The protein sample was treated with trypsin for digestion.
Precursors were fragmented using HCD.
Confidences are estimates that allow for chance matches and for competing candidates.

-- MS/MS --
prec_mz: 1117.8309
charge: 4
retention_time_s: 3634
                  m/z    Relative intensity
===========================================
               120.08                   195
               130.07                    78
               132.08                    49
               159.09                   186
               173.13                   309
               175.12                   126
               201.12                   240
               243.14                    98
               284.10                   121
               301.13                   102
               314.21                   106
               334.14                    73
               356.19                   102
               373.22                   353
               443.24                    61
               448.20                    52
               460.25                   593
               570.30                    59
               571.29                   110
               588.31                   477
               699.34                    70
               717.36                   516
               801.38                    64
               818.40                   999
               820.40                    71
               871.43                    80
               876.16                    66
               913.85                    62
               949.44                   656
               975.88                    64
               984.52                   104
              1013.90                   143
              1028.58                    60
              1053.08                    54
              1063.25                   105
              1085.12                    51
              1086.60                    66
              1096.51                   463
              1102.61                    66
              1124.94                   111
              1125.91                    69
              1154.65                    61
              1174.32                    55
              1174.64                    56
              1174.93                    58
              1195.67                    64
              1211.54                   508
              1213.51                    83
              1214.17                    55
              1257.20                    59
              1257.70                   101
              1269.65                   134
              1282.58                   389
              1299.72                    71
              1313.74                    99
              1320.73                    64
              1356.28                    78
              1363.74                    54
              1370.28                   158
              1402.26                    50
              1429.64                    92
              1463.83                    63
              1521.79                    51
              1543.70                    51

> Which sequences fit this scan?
{"SLLEQYHLGLDQKRRKYVVGELIWNFADFMTEQSPTR": "very strong, 99%"}

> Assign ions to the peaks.
120.08 (imm(F)), 159.09 (imm(W)), 173.13 (a2), 175.12 (y1), 201.12 (b2), 243.14 (internal LE), 301.13 (internal YH), 314.21 (b3), 334.14 (internal FAD), 356.19 (y3-NH3), 373.22 (y3), 448.20 (internal WNF), 460.25 (y4), 570.30 (y5-H2O), 571.29 (y5-NH3), 588.31 (y5), 699.34 (y6-H2O), 717.36 (y6), 801.38 (y7-NH3), 818.40 (y7), 871.43 (b7), 876.16 (b22+++), 913.85 (b23+++), 949.44 (y8), 975.88 (b24+++), 984.52 (b8), 1013.90 (b25+++), 1086.60 (b27+++), 1096.51 (y9), 1124.94 (b28+++), 1211.54 (y10), 1257.20 (b21++), 1257.70 (b21++ 13C), 1269.65 (b11), 1282.58 (y11), 1313.74 (b22++), 1370.28 (b23++), 1429.64 (y12), 1543.70 (y13)

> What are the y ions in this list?
y1, y3, y4, y5, y6, y7, y8, y9, y10, y11, y12 and y13.

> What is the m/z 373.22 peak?
m/z 373.22 is identified as y3, representing the last 3 residues (PTR), charge 1+.

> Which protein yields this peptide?
Beta-glucuronidase (GUSB, P08236), residues 564 to 600.

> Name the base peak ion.
m/z 818.40 represents y7, namely the last 7 residues (TEQSPTR), charge 1+.